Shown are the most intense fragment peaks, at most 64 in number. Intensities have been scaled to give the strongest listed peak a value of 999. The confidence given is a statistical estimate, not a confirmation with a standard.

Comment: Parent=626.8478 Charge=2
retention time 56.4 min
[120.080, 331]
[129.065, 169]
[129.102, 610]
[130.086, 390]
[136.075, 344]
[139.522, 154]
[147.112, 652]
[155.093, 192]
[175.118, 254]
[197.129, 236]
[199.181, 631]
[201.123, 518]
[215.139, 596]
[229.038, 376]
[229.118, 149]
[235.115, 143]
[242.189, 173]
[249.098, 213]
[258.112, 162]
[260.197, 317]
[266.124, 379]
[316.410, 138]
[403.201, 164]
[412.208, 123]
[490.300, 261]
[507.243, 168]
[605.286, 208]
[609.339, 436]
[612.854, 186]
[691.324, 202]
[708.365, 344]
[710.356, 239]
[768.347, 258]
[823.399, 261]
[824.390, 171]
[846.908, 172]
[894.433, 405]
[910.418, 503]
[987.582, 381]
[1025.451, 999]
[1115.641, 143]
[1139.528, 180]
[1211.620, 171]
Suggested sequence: HQLEDVTAVLK, probability 0.99
Modified residues: none
Formula: C55H93N15O18
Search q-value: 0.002
Protein: Arf-GAP with Rho-GAP domain, ANK repeat and PH domain-containing protein 2 (ARAP2, Q8WZ64)
Residues: 1180-1190
Species: Homo sapiens
Neutral mass: 1251.681 Da
Residues the ladder does not order: L3-T7
Fragment annotation: y1-H2O = 129.102 | y1-NH3 = 130.086 | y1 = 147.112 | y2-H2O = 242.189 | b2-NH3 = 249.098 | y2 = 260.197 | b2 = 266.124 | b7-H2O++ = 403.201 | b7++ = 412.208 | b7 = 823.399 | b8 = 894.433 | y9 = 987.582 | y10 = 1115.641

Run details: The sample under study is from Homo sapiens. Experimental condition: material: frontal cortex; clinical group: Alzheimer's disease. The sample was digested using trypsin. Mass spectrometer: Orbitrap Eclipse. Fragmentation method: HCD.